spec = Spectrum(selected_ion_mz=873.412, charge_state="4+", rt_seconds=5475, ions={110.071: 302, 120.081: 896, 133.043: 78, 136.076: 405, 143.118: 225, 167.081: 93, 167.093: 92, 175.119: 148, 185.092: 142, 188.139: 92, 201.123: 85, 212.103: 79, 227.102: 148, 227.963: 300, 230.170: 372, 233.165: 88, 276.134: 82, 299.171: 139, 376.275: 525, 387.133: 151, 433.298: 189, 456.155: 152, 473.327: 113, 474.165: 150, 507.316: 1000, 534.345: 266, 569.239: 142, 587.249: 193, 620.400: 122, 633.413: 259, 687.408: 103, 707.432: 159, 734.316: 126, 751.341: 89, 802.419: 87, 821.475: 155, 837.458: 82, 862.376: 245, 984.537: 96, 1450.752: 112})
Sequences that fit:
  C[Carbamidomethyl]PESLFQPSFLGMESC[Carbamidomethyl]GIHETVYNSIMK[TMT6plex] (90%)
Modified residues: carbamidomethylation on C1, carbamidomethylation on C16 and a TMT 6/10/11-plex tag on K28 | Monoisotopic mass: 3489.6280 Da | Residues whose order the peaks leave open: C1-E3, P8-I18, H19-V22
Ions assigned: 507.316 y2, 120.081 imm(F), 376.275 y1, 136.076 imm(Y), 230.170 whole tag, 110.071 imm(H), 862.376 b7, 587.249 b5, 707.432 y4, 821.475 y5, 456.155 b4-H2O, 387.133 b3, 474.165 b4, 227.102 int. PE, 569.239 b5-H2O, 185.092 int. PS, 734.316 b6, 620.400 y3, 1450.752 y10, 984.537 y6, 167.081 int. PS-H2O, 802.419 y12-NH3^2+, 201.123 int. SL, 276.134 int. FQ, 133.043 a1

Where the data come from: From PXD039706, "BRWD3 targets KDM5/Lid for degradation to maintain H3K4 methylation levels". The sample was obtained from Drosophila melanogaster. Experimental condition: material: embryos; time: 18-24 h after egg laying; extract: anti-HA immunoprecipitation; mixed conditions: BRWD3-HA IP and Oregon-R control IP, 3 replicates each. Enzymatic digestion was performed using trypsin. Fragment spectra were generated by HCD and measured on Orbitrap Fusion.